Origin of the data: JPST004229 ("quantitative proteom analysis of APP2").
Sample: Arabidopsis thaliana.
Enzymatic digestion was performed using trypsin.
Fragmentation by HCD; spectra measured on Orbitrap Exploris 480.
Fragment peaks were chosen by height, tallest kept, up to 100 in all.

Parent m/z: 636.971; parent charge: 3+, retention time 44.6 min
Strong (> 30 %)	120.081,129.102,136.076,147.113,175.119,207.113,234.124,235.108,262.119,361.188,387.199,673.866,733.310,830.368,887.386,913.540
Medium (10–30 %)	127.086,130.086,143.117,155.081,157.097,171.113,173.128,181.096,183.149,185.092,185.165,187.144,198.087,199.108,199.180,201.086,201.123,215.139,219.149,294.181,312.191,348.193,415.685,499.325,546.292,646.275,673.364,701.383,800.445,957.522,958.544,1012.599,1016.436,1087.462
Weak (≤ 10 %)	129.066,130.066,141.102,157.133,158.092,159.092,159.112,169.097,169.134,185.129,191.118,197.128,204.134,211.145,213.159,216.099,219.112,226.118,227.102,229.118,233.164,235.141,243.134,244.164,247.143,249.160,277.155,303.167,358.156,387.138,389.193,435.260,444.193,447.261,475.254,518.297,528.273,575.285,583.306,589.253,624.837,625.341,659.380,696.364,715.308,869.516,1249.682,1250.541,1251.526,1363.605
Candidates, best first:
#1 AYLPTLYAEGPSGSDPDR - secure
Modifications: none
Formula: C84H125N21O30
Calculated monoisotopic mass: 1907.8901 Da
Intensity explained: 40%
Bonds covered: 13 of 17
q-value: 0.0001
Marked peaks:
Y immonium 136.076
y(1)-NH3 158.092
y(1) 175.119
a(2) 207.113
b(2) 235.108
int LPT-H2O 294.181
int LPT 312.191
b(3) 348.193
y(7)-H2O 2+ 358.156
y(3) 387.199
y(8) 2+ 415.685
y(9) 2+ 444.193
int YLPT 475.254
a(5) 518.297
b(5)-H2O 528.273
b(5) 546.292
y(5) 589.253
y(6) 646.275
b(6) 659.380
y(7)-H2O 715.308
y(7) 733.310
y(8) 830.368
y(9) 887.386
y(10) 1016.436
y(11) 1087.462
y(12) 1250.541
y(13) 1363.605